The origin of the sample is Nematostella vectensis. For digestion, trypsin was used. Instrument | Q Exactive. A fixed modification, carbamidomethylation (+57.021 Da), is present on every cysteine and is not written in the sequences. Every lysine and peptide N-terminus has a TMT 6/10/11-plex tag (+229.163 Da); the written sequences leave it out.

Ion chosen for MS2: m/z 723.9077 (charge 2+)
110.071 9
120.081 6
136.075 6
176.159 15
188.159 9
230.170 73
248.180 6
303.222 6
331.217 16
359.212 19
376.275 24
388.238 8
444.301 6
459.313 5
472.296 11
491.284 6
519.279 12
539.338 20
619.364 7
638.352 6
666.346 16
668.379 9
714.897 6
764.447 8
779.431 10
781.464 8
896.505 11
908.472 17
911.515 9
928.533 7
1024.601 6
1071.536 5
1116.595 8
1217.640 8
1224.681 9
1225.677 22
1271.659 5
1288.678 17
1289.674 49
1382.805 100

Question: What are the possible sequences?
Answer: TGMFLEYK
Match confidence: 99%

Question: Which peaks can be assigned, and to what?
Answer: imm. F 120.081, imm. Y 136.075, whole tag 230.170, a1 303.222, b1 331.217, y1 376.275, b2 388.238, a3 491.284, b3 519.279, y2 539.338, a4 638.352, b4 666.346, y3 668.379, prec-H2O^2+ 714.897, b5 779.431, y4 781.464, b6 908.472, y5 928.533, b7 1071.536, y7 1116.595

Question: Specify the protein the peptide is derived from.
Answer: Tudor domain-containing protein (NEMVEDRAFT_v1g246510, A7SP53), residues 2637 to 2644; number of other genes with the same peptide: 1.

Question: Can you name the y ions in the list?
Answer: y1, y2, y3, y4, y5 and y7.